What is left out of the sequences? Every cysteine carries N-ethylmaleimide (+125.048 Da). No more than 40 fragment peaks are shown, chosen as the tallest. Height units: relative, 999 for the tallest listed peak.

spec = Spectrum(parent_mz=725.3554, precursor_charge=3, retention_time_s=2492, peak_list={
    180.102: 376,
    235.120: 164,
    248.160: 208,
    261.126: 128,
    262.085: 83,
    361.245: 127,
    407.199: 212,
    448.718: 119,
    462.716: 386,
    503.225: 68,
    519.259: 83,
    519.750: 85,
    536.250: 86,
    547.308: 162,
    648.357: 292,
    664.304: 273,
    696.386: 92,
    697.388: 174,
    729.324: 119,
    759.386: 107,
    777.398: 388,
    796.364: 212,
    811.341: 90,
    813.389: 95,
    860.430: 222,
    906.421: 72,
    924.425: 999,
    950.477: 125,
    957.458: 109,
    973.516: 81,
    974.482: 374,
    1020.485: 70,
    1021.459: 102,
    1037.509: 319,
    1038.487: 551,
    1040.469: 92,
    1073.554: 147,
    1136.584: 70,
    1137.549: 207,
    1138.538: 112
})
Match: IM[+15.9949]PHTEAQIVNM[+15.9949]ETGELTK - high
Theoretical neutral mass: 2173.0395 Da; Share of listed intensity explained: 77%; Backbone bonds with an ion: 10 of 18; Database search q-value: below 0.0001; Measured neutral mass: 2173.044 Da; Order not shown by the fragments: I1-M2, P3-A7, N11-M12, G15-E16, T18-K19
Labelled peaks: b(8) at 924.43; y(9) at 1038.49; y(7) at 777.40; b(8)²⁺ at 462.72; y(9)-CH4SO at 974.48; b(9) at 1037.51; y(6) at 648.36; internal-PHTEAQ at 664.30; b(8)-CH4SO at 860.43; b(7) at 796.36; y(2) at 248.16; y(10) at 1137.55; internal-PH at 235.12; y(5) at 547.31; y(10)-CH4SO at 1073.55; b(2) at 261.13; y(3) at 361.25; y(17)²⁺ at 957.46; y(7)-H2O at 759.39; y(9)-NH3 at 1021.46; internal-PHTEA at 536.25; internal-NM[+15.9949] at 262.09; b(9)²⁺ at 519.26; b(9)-CH4SO at 973.52; b(8)-H2O at 906.42; b(9)-NH3 at 1020.49; b(10) at 1136.58

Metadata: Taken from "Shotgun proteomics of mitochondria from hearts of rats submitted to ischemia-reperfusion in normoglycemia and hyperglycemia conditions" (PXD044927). Source organism: Rattus norvegicus. Recorded for this sample: material: cardiac mitochondria; treatment: ex vivo ischemia-reperfusion; medium: hyperglycemic Krebs-Henseleit buffer. Protease for the digest: trypsin. The instrument used was Q Exactive HF.